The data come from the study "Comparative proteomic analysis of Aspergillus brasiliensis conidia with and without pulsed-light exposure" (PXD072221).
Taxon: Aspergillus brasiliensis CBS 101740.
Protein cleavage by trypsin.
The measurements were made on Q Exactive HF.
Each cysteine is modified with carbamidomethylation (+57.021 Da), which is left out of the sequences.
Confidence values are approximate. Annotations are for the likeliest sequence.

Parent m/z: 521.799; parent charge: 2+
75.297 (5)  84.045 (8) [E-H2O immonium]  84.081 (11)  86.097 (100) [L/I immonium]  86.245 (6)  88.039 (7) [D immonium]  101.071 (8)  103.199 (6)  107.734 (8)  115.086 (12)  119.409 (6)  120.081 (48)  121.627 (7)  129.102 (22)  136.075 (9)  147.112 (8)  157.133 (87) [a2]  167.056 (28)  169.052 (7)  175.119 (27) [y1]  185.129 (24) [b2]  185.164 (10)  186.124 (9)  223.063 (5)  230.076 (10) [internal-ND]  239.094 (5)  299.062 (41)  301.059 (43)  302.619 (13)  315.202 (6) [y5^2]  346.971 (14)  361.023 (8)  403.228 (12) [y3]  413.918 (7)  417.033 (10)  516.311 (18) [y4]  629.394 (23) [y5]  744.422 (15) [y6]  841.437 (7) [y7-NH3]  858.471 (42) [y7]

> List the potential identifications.
AINDLLVER
Est. probability: 99%

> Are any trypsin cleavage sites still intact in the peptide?
No missed cleavages.

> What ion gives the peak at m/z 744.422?
m/z 744.422 is labelled y6, which refers to the last 6 residues (DLLVER), charge 1+.